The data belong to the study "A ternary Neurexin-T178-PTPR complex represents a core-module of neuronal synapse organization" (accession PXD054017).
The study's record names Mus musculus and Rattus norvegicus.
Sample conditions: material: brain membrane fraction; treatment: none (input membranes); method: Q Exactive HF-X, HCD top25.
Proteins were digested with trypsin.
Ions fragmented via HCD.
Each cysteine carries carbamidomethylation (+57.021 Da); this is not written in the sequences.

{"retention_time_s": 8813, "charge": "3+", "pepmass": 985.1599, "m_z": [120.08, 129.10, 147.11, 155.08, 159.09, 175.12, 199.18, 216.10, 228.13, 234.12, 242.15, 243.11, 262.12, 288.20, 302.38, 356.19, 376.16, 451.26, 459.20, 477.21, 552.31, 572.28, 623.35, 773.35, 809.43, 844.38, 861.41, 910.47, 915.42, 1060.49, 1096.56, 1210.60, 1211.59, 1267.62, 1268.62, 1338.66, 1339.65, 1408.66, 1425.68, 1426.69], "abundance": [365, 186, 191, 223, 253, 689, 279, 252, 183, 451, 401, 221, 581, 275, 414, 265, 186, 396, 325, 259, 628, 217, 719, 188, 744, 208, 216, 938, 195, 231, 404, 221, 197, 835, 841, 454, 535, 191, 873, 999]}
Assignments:
y1: 175.12
y2: 288.20
y3: 451.26
y4: 552.31
y5: 623.35
y6: 809.43
y7: 910.47
y8: 1096.56
y9: 1210.60
y10: 1267.62
y11: 1338.66
y12: 1425.68
b2: 262.12
b3: 376.16
b4: 477.21
b8: 861.41
b11: 1060.49
y12-NH3: 1408.66
b4-H2O: 459.20
b5-H2O: 572.28
b7-NH3: 773.35
b8-NH3: 844.38
b9-NH3: 915.42
a2: 234.12
internal NT: 216.10
internal NL: 228.13
internal LQ: 242.15
internal QN: 243.11
internal LQN: 356.19
immonium F: 120.08
immonium W: 159.09
y9+i: 1211.59
y10+i: 1268.62
y11+i: 1339.65
y12+i: 1426.69
Candidate peptides:
  NFNTLEAAAGALQNLSAGNWTWATYIR, confident
Theoretical neutral mass: 2952.4519 Da
Error: +2.0 ppm
Explained intensity: 92%
Protein match: Splicing regulator ARVCF (Arvcf, P98203)
Location: 677-703
Protein's organism: Mus musculus